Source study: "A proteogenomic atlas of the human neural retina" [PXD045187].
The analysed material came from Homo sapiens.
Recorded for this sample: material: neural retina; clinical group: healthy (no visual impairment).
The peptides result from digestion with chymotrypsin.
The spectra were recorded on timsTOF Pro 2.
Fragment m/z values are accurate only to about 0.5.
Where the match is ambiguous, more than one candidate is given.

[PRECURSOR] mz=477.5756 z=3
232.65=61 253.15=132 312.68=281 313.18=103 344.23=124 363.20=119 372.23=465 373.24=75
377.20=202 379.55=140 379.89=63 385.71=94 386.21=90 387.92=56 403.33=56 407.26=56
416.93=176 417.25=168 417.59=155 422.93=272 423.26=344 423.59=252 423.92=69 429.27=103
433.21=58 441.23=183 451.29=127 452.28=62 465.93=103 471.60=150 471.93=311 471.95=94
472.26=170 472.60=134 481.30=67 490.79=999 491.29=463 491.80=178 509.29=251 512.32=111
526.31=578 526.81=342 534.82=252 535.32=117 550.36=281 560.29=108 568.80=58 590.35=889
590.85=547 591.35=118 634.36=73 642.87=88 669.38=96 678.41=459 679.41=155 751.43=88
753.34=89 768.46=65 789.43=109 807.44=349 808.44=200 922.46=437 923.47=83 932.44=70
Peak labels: y3 (451.29), y4 (550.36), y5 (678.41), y6 (807.44), y7 (922.46), b3 (372.23), b4 (509.29), b5^2+ (312.68), b6 (753.34), b6^2+ (377.20), b7^2+ (441.23), b8^2+ (490.79), b9^2+ (568.80), a3 (344.23), a4 (481.30), p-18^3+ (471.93), b3 13C (373.24), y5 13C (679.41), y6 13C (808.44), y7 13C (923.47)
Potential peptides:
* RSQHDEQVRLY, probability 0.99
Modified residues: none
Precursor mass error: -0.9 ppm
Intensity explained: 41%
Bond coverage: 7 of 10
Protein match: Lamin-B2 (LMNB2, Q03252)
Taxon: Homo sapiens
Precursor neutral mass: 1429.705 Da